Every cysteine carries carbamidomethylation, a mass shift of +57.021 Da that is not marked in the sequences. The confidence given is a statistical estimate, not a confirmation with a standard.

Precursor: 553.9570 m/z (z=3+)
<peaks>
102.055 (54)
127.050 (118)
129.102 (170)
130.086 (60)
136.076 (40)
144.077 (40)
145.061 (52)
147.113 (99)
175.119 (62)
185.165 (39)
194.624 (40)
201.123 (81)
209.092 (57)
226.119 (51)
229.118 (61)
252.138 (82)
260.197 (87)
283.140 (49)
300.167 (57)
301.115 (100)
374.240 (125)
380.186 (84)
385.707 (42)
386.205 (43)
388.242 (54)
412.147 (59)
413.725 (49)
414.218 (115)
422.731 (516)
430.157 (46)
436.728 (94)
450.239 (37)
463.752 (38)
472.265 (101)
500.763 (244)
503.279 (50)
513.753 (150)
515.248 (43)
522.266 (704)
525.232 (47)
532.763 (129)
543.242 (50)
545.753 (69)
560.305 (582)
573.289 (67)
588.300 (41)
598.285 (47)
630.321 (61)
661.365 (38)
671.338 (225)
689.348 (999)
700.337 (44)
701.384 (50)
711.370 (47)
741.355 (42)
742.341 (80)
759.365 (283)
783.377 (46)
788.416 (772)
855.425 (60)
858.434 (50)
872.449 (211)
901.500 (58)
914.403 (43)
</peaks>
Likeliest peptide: (ac)-NKKSDEIIEGENLK as its M+1 isotope
Estimated probability: 0.50
Other candidates: (ac)-N(deam)KKSDEIIEGENLK [0.40]
A deamidated peptide is hard to tell from a heavier isotope of the unmodified one.
Neutral mass: 1658.849 Da (M+1 peak)
Peak labels under the best match:
<peaks>
102.055 (54) "imm. E"
127.050 (118) "unassigned"
129.102 (170) "y1-H2O"
130.086 (60) "y1-NH3"
136.076 (40) "unassigned"
144.077 (40) "unassigned"
145.061 (52) "unassigned"
147.113 (99) "y1"
175.119 (62) "unassigned"
185.165 (39) "unassigned"
194.624 (40) "unassigned"
201.123 (81) "unassigned"
209.092 (57) "unassigned"
226.119 (51) "unassigned"
229.118 (61) "unassigned"
252.138 (82) "unassigned"
260.197 (87) "y2"
283.140 (49) "unassigned"
300.167 (57) "unassigned"
301.115 (100) "int(GEN)"
374.240 (125) "y3"
380.186 (84) "unassigned"
385.707 (42) "unassigned"
386.205 (43) "unassigned"
388.242 (54) "unassigned"
412.147 (59) "unassigned"
413.725 (49) "unassigned"
414.218 (115) "unassigned"
422.731 (516) "unassigned"
430.157 (46) "int(EGEN)"
436.728 (94) "unassigned"
450.239 (37) "unassigned"
463.752 (38) "unassigned"
472.265 (101) "unassigned"
500.763 (244) "unassigned"
503.279 (50) "y4"
513.753 (150) "unassigned"
515.248 (43) "unassigned"
522.266 (704) "unassigned"
525.232 (47) "unassigned"
532.763 (129) "unassigned"
543.242 (50) "unassigned"
545.753 (69) "unassigned"
560.305 (582) "y5"
573.289 (67) "unassigned"
588.300 (41) "unassigned"
598.285 (47) "b5-NH3"
630.321 (61) "unassigned"
661.365 (38) "unassigned"
671.338 (225) "y6-H2O"
689.348 (999) "y6"
700.337 (44) "b12++"
701.384 (50) "unassigned"
711.370 (47) "unassigned"
741.355 (42) "unassigned"
742.341 (80) "unassigned"
759.365 (283) "unassigned"
783.377 (46) "unassigned"
788.416 (772) "unassigned"
855.425 (60) "unassigned"
858.434 (50) "unassigned"
872.449 (211) "unassigned"
901.500 (58) "unassigned"
914.403 (43) "unassigned"
</peaks>

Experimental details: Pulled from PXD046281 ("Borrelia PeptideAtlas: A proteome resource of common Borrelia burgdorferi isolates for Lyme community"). Taxon: Borreliella burgdorferi. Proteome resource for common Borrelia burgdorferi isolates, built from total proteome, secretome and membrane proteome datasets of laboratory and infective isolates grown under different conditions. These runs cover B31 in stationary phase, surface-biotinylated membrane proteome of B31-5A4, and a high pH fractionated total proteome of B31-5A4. Sample conditions: run type: fraction series; strain: B31-5A4; extract: total proteome, high pH reversed-phase fractionation; fraction: fraction 6.